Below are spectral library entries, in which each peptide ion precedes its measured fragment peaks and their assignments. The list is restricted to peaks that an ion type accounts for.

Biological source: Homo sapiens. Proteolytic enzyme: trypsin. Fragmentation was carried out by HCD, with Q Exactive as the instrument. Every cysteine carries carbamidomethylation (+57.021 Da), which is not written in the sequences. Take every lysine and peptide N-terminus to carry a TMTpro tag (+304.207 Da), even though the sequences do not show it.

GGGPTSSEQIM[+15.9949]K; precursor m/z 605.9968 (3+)
101.0713 / 12 immonium Q
102.0553 / 14 immonium E
267.6821 / 14 y2-CH4SO²⁺
299.6815 / 4 y2²⁺
305.2139 / 14 cleaved tag
324.2239 / 3 y3-CH4SO²⁺
345.1403 / 4 internal-SEQ
356.2231 / 3 y3²⁺
362.2359 / 7 b1
419.2572 / 14 b2
448.2835 / 4 a3
451.3198 / 56 y1
476.2788 / 100 b3
534.3570 / 61 y2-CH4SO
598.3552 / 37 y2
646.3840 / 8 a5
647.4401 / 21 y3-CH4SO
656.3693 / 13 b5-H2O
674.3793 / 33 b5
711.4398 / 11 y3
733.4145 / 7 a6
743.3998 / 12 b6-H2O
761.4113 / 17 b6
775.5018 / 4 y4-CH4SO
820.4481 / 4 a7
830.4323 / 14 b7-H2O
848.4427 / 10 b7
949.4899 / 3 a8
959.4744 / 3 b8-H2O
977.4869 / 13 b8
1105.5400 / 5 b9
Confidence: 99%

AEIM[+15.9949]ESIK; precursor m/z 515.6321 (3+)
102.0553 / 12 immonium E
173.1285 / 8 internal-SI-CO
201.1233 / 2 internal-SI
249.0901 / 3 internal-M[+15.9949]E-CO
259.0745 / 8 internal-M[+15.9949]E-H2O
277.0849 / 9 internal-M[+15.9949]E
305.2138 / 17 cleaved tag
317.2180 / 2 y3-H2O²⁺
348.2562 / 6 a1
376.2511 / 25 b1
451.3196 / 85 y1
477.3001 / 11 a2
505.2936 / 100 b2
564.4036 / 25 y2
590.3827 / 15 a3
600.3668 / 8 b3-H2O
618.3776 / 81 b3
633.4250 / 2 y3-H2O
651.4360 / 12 y3
701.4142 / 5 b4-CH4SO
762.4662 / 3 y4-H2O
765.4133 / 7 b4
780.4783 / 5 y4
Confidence: 99%

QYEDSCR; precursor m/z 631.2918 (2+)
101.0715 / 38 immonium Q
102.0554 / 15 immonium E
112.0874 / 19 immonium R-NH3
136.0759 / 36 immonium Y
158.0926 / 26 y1-NH3
175.1192 / 80 y1
305.2150 / 21 cleaved tag
318.1230 / 15 y2-NH3
335.1494 / 9 y2
405.1566 / 5 y3-NH3
405.2787 / 10 a1
422.1822 / 100 y3
433.2733 / 31 b1
520.1835 / 6 y4-NH3
537.2093 / 18 y4
596.3370 / 9 b2
725.3791 / 7 b3
812.2909 / 5 y6-NH3
829.3147 / 5 y6
840.4064 / 10 b4
Confidence: 98%